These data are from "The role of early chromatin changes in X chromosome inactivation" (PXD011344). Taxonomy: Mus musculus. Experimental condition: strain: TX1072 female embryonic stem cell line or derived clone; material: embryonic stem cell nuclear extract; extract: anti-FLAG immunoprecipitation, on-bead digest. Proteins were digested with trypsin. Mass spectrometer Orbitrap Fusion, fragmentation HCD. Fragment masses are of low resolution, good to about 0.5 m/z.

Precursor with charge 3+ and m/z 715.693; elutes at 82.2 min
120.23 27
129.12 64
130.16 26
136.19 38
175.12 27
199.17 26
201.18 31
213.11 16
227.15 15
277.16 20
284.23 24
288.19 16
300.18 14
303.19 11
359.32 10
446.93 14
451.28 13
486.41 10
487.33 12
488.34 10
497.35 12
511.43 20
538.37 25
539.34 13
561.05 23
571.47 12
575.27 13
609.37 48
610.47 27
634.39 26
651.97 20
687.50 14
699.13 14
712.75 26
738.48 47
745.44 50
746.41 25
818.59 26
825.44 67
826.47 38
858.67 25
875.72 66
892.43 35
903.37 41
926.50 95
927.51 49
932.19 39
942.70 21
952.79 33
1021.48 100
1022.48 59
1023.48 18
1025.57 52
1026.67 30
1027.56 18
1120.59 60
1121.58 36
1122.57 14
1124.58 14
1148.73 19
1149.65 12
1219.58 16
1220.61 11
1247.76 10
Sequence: RMQESLFEVVTSEASYLR
Probability: 0.99
Other possibilities: none
Modifications: none; Elemental formula: C93H149N25O31S; Backbone bonds with an ion: 11 of 17; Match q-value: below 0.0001; Organism: Mus musculus; Stretches of unproven order: R1-L6, Y16-L17
Peak identities:
mz,ion
120.23,F immonium
129.12,a1
136.19,Y immonium
175.12,y1
288.19,y2 or b2
446.93,b7++
451.28,y3
511.43,b8++
538.37,y4
561.05,b9++
609.37,y5
651.97,b11-H2O++
738.48,y6
745.44,b6
746.41,b6 isotope
825.44,y7
826.47,y7 isotope
892.43,b7
926.50,y8
927.51,y8 isotope
1021.48,b8
1022.48,b8 isotope
1025.57,y9
1026.67,y9 isotope
1120.59,b9
1121.58,b9 isotope
1124.58,y10
1219.58,b10
1220.61,b10 isotope